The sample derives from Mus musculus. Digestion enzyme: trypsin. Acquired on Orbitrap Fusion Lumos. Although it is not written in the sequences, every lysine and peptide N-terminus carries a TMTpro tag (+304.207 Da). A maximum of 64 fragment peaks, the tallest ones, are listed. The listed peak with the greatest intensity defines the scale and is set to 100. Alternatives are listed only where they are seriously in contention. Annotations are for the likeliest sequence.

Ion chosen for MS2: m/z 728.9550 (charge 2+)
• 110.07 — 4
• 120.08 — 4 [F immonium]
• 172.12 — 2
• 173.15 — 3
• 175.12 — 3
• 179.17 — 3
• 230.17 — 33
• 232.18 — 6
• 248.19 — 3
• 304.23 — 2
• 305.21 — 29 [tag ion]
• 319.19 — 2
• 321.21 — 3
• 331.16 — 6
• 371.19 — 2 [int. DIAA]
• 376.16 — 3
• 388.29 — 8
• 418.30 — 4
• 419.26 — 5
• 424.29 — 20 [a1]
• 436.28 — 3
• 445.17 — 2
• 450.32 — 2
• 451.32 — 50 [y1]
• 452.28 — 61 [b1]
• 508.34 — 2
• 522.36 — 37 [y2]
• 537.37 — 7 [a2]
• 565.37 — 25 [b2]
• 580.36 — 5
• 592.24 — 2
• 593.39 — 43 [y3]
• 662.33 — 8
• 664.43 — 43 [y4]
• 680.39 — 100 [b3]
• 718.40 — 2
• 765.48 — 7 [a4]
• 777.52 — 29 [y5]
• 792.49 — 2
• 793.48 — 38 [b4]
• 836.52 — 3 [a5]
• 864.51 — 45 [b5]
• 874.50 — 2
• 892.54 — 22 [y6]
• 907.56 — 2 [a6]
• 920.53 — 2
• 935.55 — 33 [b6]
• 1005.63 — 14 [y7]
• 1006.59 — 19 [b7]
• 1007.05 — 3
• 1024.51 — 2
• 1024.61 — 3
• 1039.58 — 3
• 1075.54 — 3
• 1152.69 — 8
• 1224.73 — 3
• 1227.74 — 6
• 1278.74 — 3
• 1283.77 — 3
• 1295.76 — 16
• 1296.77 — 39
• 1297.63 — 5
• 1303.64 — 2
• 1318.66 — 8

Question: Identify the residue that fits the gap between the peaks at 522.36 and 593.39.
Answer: The separation is 71.03, consistent with alanine (A) at residue mass 71.04.

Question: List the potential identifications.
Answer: FIDIAAAK [0.99]

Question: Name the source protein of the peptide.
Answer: DnaJ homolog subfamily C member 3 (Dnajc3, Q91YW3), residues 439 to 446.

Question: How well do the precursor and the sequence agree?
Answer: Compared with the calculated m/z (728.9546), the error amounts to +0.5 ppm.

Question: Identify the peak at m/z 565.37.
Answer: m/z 565.37 corresponds to b2, i.e. the first 2 residues (FI), charge 1+.